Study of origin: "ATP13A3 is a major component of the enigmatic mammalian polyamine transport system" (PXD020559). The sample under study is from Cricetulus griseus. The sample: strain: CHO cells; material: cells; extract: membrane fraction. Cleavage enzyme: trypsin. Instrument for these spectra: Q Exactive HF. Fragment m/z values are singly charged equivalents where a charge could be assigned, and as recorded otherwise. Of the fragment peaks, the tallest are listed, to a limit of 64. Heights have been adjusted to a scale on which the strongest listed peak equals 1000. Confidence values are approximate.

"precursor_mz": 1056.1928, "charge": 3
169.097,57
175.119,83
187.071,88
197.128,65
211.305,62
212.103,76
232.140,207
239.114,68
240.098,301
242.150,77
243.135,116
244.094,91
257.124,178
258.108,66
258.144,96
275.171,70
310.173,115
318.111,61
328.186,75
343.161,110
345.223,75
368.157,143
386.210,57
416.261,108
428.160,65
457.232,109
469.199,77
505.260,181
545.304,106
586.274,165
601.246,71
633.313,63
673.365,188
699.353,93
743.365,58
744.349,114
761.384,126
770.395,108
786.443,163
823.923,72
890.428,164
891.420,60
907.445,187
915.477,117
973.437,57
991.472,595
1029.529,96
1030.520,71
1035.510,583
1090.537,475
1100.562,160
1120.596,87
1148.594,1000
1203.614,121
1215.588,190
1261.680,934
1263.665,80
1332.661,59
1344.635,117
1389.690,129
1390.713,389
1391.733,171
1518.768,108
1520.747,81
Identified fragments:
275.171	y2 +QK
505.260	y4 +TE
633.313	y5 +Q
761.384	y6 +Q
890.428	y7 +E
991.472	y8 +T
1090.537	y9 +V
1203.614	y10 +I
1332.661	y11 +E
1389.690	y12 +G
1520.747	y13 +M
328.186	b3 +(+42.01)-ATI
457.232	b4 +E
586.274	b5 +E
699.353	b6 +I
770.395	b7 +A
907.445	b8 +H
1035.510	b9 +Q
1148.594	b10 +I
1261.680	b11 +I
1390.713	b12 +E
1518.768	b13 +Q
823.923	b14++ +Q
258.144	y2-NH3
386.210	y3-H2O
743.365	y6-H2O
744.349	y6-NH3
310.173	b3-H2O
1030.520	b18-NH3++
1120.596	a10
187.071	internal GE
240.098	internal EQ-H2O
242.150	internal QI
243.135	internal IE
257.124	internal QQ
258.108	internal EQ
318.111	internal MGE
Plausible peptides:
1. (+42.01)-ATIEEIAHQIIEQQMGEIVTEQQTEQK (99%)
PTMs: acetylation on the N-terminus
Formula: C134H220N36O50S
Monoisotopic mass: 3165.5500 Da
Error: +2.1 ppm
Share of listed intensity explained: 72%
Protein match: Nuclear receptor subfamily 2 group C member 1 (Nr2c1, G3HBK3)
Protein's organism: Cricetulus griseus